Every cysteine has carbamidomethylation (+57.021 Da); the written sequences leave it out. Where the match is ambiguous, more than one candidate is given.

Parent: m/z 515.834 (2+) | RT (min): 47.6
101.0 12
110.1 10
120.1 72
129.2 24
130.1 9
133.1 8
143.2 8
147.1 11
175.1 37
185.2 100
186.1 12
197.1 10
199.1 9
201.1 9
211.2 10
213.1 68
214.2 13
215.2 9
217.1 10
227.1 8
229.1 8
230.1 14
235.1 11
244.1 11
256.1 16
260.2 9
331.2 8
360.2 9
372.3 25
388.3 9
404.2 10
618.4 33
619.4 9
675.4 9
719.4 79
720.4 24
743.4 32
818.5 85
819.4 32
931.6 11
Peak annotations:
175.1: y1
185.2: a2
213.1: b2
360.2: y6²⁺
404.2: y3
618.4: y5
619.4: y5+i
719.4: y6
720.4: y6+i
818.5: y7
819.4: y7+i
931.6: y8
Candidate sequences:
#1 VLVTTLTKR (very strong, 99%)
Calculated monoisotopic mass: 1029.6546 Da
Matched intensity: 56%
Cleavages seen: 6 of 8
Source protein: UvrABC system protein B (uvrB, P0A8F9)
Residues: 449-457
Measured neutral mass: 1029.653 Da
Order taken from the database: T5-L6, T7-K8

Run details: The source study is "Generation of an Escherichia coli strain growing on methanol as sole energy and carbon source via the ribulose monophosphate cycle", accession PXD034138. Source species: Escherichia coli. Sample conditions: material: cells. enzyme=trypsin. Acquisition was done on Orbitrap Fusion Lumos. Fragment masses are of low resolution, good to about 0.5 m/z.